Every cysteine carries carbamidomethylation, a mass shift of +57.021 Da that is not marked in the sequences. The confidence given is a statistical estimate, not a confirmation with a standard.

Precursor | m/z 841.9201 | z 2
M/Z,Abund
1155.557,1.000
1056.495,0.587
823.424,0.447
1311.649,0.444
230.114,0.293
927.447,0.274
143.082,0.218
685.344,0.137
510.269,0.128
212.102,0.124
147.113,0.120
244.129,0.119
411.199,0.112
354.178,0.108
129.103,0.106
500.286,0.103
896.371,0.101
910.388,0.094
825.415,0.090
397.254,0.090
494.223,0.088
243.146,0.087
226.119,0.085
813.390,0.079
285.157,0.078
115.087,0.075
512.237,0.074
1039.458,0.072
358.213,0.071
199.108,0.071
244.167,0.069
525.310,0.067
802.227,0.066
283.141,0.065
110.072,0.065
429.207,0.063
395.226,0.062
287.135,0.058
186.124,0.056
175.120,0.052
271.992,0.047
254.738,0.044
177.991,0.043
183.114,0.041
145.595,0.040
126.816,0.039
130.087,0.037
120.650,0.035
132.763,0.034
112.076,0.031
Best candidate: AATQGVVENQCQHIK
Estimated probability: 99%
PTMs: only the fixed ones; Theoretical neutral mass: 1681.8206 Da; Matched intensity: 70%; Species: Homo sapiens; Residues the ladder does not order: H13-I14
Marked peaks: 110.072 [immonium H], 115.087 [a2], 129.103 [y1-H2O], 130.087 [y1-NH3], 143.082 [b2], 147.113 [y1], 212.102 [internal-TQ-H2O], 226.119 [b3-H2O], 230.114 [internal-TQ], 244.129 [b3], 285.157 [internal-QGV], 287.135 [internal-TQG], 354.178 [b4-H2O], 397.254 [y3], 411.199 [b5-H2O], 429.207 [b5], 510.269 [b6-H2O], 525.310 [y4], 685.344 [y5], 813.390 [y6], 927.447 [y7], 1039.458 [y8-NH3], 1056.495 [y8], 1155.557 [y9], 1311.649 [y11]

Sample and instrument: The specimen is from Homo sapiens. Sample conditions: strain: HEK293T; material: cells; method: Q Exactive, data-dependent MS/MS. Cleaved with trypsin. Peptide fragmentation: HCD.